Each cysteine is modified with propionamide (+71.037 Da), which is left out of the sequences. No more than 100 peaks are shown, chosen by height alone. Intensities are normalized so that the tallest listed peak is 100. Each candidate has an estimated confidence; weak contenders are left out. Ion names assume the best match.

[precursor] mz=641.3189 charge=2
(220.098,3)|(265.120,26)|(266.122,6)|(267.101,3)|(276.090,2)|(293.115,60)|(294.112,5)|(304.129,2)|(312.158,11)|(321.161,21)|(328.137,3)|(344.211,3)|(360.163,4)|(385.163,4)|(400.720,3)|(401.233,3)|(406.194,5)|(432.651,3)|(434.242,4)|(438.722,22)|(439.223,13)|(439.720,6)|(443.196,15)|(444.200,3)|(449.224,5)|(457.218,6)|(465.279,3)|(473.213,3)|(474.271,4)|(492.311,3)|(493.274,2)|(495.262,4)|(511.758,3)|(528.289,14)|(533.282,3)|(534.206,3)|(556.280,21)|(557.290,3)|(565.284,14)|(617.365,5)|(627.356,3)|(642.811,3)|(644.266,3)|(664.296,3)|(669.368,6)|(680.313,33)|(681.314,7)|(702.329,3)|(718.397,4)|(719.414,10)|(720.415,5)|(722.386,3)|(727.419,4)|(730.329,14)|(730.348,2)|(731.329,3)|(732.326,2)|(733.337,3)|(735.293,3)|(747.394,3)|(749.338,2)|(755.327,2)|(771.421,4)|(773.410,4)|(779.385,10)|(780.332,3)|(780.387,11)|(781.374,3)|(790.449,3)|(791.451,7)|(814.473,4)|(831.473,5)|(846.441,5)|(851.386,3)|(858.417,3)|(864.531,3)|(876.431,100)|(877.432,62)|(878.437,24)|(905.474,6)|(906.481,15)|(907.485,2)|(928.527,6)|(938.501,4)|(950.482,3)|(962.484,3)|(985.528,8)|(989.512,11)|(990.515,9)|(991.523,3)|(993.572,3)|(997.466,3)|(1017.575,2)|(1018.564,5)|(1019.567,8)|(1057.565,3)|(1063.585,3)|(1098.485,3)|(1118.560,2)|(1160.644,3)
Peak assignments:
- y2, 321.161
- y3, 434.242
- y4, 565.284
- y5, 680.313
- y6, 779.385
- y7, 876.431
- y7++, 438.722
- y8, 989.512
- y8++, 495.262
- y9, 1118.560
- b2, 293.115
- b3, 406.194
- y2-NH3, 304.129
- y7-H2O, 858.417
- a2, 265.120
- PVD internal, 312.158
- PVDM internal, 443.196
- DMLC internal, 534.206
- PVDML internal, 556.280
- PVDMLC internal, 730.329
- a2 iso1, 266.122
- y7++ iso1, 439.223
- PVDM internal iso1, 444.200
- y5 iso1, 681.314
- PVDMLC internal iso1, 731.329
- PVDMLC internal iso2, 732.326
- y7 iso1, 877.432
- y7 iso2, 878.437
- y8 iso1, 990.515
- y8 iso2, 991.523
Best match: YEIPVDMLCK
Probability: 0.99
Modified residues: only the fixed ones
Elemental formula: C57H92N12O17S2
Intensity explained: 64%
Backbone bonds with an ion: 8 of 9
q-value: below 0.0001
Precursor neutral mass: 1280.623 Da
Residues whose order the peaks leave open: C9-K10

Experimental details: Sample: Homo sapiens. Sample conditions: material: cerebral cortex; clinical group: Alzheimer disease; extract: sarkosyl-insoluble fraction. The digesting enzyme was trypsin. Instrument = timsTOF Pro.